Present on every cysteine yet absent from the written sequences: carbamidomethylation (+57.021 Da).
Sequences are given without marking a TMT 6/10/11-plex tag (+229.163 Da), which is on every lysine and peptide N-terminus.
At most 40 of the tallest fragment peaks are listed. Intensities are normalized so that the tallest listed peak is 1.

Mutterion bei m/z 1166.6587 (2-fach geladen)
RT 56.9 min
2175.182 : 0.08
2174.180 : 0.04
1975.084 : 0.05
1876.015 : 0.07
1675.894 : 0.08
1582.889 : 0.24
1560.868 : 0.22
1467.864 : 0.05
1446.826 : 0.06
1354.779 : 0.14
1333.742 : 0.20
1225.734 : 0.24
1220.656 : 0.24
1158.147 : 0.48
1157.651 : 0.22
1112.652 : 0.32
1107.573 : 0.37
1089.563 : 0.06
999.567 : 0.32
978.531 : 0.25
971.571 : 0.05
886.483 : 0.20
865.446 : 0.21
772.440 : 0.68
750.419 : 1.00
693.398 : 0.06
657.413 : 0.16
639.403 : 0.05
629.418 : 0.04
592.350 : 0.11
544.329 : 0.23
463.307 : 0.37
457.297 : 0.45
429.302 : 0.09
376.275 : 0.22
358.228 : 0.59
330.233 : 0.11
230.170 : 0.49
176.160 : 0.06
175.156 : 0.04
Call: QVSLDNLLIELDGTESK
Est. probability: 99%
Close rivals: n/a
PTMs: only the fixed ones
Calculated mass: 2331.2939 Da
Mass error: +3.8 ppm
Intensity explained: 98%
From protein: Enolase (eno, A0A6P1ZJP1)
Residues the ladder does not order: none
Peak identities:
tag ion	230.17
a1	330.23
b1	358.23
y1	376.28
a2	429.30
b2	457.30
y2	463.31
b3	544.33
y3	592.35
a4	629.42
b4-H2O	639.40
b4	657.41
y4	693.40
y5	750.42
b5	772.44
y6	865.45
b6	886.48
a7	971.57
y7	978.53
b7	999.57
y8-H2O	1089.56
y8	1107.57
b8	1112.65
parent-H2O++	1157.65
parent-NH3++	1158.15
y9	1220.66
b9	1225.73
y10	1333.74
b10	1354.78
y11	1446.83
b11	1467.86
y12	1560.87
b12	1582.89
y13	1675.89
y15	1876.02
y16	1975.08

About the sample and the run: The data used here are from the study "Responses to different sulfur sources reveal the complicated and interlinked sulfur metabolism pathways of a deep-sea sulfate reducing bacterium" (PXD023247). Species: Oceanidesulfovibrio marinus. Experimental condition: run type: fraction series; strain: CS1; material: cells. Peptides were generated by digestion with trypsin. Instrument and fragmentation method: Q Exactive Plus, HCD.